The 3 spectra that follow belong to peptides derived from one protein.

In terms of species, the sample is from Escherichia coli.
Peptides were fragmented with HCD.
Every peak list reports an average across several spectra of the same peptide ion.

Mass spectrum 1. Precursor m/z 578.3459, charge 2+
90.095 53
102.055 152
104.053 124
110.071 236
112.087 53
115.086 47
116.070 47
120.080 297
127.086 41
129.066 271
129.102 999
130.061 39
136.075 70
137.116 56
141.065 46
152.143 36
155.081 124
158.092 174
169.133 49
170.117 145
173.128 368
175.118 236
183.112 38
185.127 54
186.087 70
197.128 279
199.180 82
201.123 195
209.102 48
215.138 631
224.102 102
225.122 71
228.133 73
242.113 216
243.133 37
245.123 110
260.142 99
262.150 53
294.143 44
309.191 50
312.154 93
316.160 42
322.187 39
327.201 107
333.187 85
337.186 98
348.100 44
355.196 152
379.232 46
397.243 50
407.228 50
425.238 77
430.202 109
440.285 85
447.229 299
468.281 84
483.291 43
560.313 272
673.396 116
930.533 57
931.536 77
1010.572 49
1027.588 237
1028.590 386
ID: KPGSLLINASR (near certain, 99%)
Annotated peaks:
90.095 53 unknown
102.055 152 unknown
104.053 124 unknown
110.071 236 unknown
112.087 53 Imm-R-NH3
115.086 47 unknown
116.070 47 unknown
120.080 297 unknown
127.086 41 unknown
129.066 271 unknown
129.102 999 unknown
130.061 39 unknown
136.075 70 unknown
137.116 56 unknown
141.065 46 unknown
152.143 36 unknown
155.081 124 unknown
158.092 174 y1-NH3
169.133 49 unknown
170.117 145 unknown
173.128 368 unknown
175.118 236 y1
183.112 38 unknown
185.127 54 unknown
186.087 70 unknown
197.128 279 unknown
199.180 82 unknown
201.123 195 unknown
209.102 48 unknown
215.138 631 unknown
224.102 102 int(PGS-H2O)
225.122 71 unknown
228.133 73 unknown
242.113 216 int(PGS)
243.133 37 unknown
245.123 110 y2-NH3
260.142 99 unknown
262.150 53 y2
294.143 44 unknown
309.191 50 unknown
312.154 93 unknown
316.160 42 y3-NH3
322.187 39 unknown
327.201 107 unknown
333.187 85 y3
337.186 98 unknown
348.100 44 unknown
355.196 152 int(PGSL)
379.232 46 unknown
397.243 50 unknown
407.228 50 unknown
425.238 77 unknown
430.202 109 y4-NH3
440.285 85 unknown
447.229 299 y4
468.281 84 int(PGSLL)
483.291 43 b5
560.313 272 y5
673.396 116 y6
930.533 57 y9
931.536 77 unknown
1010.572 49 unknown
1027.588 237 y10
1028.590 386 unknown

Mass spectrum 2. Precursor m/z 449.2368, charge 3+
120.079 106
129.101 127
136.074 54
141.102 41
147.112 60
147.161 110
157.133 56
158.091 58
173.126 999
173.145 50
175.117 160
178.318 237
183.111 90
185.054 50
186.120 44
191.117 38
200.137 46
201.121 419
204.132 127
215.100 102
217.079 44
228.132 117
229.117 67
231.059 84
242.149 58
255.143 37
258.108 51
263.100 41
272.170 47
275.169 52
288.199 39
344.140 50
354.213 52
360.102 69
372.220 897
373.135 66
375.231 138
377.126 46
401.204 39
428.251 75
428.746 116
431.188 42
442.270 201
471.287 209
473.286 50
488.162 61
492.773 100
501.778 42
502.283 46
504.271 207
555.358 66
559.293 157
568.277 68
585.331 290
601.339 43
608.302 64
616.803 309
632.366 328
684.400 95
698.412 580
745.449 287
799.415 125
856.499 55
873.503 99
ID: LDDEQLKESIR (near certain, 99%)
Annotated peaks:
120.079 106 unknown
129.101 127 unknown
136.074 54 unknown
141.102 41 unknown
147.112 60 unknown
147.161 110 unknown
157.133 56 unknown
158.091 58 y1-NH3
173.126 999 unknown
173.145 50 unknown
175.117 160 y1
178.318 237 unknown
183.111 90 unknown
185.054 50 unknown
186.120 44 unknown
191.117 38 unknown
200.137 46 unknown
201.121 419 a2
204.132 127 unknown
215.100 102 unknown
217.079 44 unknown
228.132 117 unknown
229.117 67 b2
231.059 84 unknown
242.149 58 unknown
255.143 37 unknown
258.108 51 unknown
263.100 41 unknown
272.170 47 unknown
275.169 52 unknown
288.199 39 y2
344.140 50 b3
354.213 52 unknown
360.102 69 int(DDE)
372.220 897 unknown
373.135 66 int(DEQ)
375.231 138 y3
377.126 46 unknown
401.204 39 unknown
428.251 75 y7-H2O++
428.746 116 y7-NH3++
431.188 42 unknown
442.270 201 unknown
471.287 209 unknown
473.286 50 unknown
488.162 61 int(DDEQ)
492.773 100 y8-H2O++
501.778 42 y8++
502.283 46 y8++ isotope
504.271 207 y4
555.358 66 unknown
559.293 157 y9++
568.277 68 unknown
585.331 290 unknown
601.339 43 unknown
608.302 64 unknown
616.803 309 y10++
632.366 328 y5
684.400 95 unknown
698.412 580 unknown
745.449 287 y6
799.415 125 unknown
856.499 55 unknown
873.503 99 y7

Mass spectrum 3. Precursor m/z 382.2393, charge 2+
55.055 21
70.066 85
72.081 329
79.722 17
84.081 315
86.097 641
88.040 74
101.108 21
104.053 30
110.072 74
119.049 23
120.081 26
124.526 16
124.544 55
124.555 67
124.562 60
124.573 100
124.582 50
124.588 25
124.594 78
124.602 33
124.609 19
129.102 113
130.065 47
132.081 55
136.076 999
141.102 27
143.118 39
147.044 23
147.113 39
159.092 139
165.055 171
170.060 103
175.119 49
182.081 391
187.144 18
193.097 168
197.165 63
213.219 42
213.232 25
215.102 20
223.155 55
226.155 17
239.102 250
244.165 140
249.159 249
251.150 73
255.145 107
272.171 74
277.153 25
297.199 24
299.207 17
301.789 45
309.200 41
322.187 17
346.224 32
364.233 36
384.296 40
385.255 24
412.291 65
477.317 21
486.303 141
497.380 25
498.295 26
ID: KLGIIGY (near certain, 98%)
Annotated peaks:
55.055 21 unknown
70.066 85 unknown
72.081 329 unknown
79.722 17 unknown
84.081 315 Imm-K-NH3
86.097 641 Imm-L/I
88.040 74 unknown
101.108 21 a1
104.053 30 unknown
110.072 74 unknown
119.049 23 unknown
120.081 26 unknown
124.526 16 unknown
124.544 55 unknown
124.555 67 unknown
124.562 60 unknown
124.573 100 unknown
124.582 50 unknown
124.588 25 unknown
124.594 78 unknown
124.602 33 unknown
124.609 19 unknown
129.102 113 unknown
130.065 47 unknown
132.081 55 unknown
136.076 999 Imm-Y
141.102 27 unknown
143.118 39 unknown
147.044 23 unknown
147.113 39 unknown
159.092 139 unknown
165.055 171 unknown
170.060 103 unknown
175.119 49 unknown
182.081 391 y1
187.144 18 unknown
193.097 168 unknown
197.165 63 unknown
213.219 42 unknown
213.232 25 unknown
215.102 20 unknown
223.155 55 unknown
226.155 17 unknown
239.102 250 y2
244.165 140 unknown
249.159 249 unknown
251.150 73 unknown
255.145 107 unknown
272.171 74 unknown
277.153 25 unknown
297.199 24 unknown
299.207 17 b3
301.789 45 unknown
309.200 41 unknown
322.187 17 unknown
346.224 32 unknown
364.233 36 unknown
384.296 40 a4
385.255 24 unknown
412.291 65 b4
477.317 21 unknown
486.303 141 unknown
497.380 25 unknown
498.295 26 unknown

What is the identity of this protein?
D-3-phosphoglycerate dehydrogenase (serA, P0A9T0).

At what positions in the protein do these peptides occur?
LDDEQLKESIR (42-52), KLGIIGY (153-159), KPGSLLINASR (230-240).

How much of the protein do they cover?
29 of 410 residues covered (7%).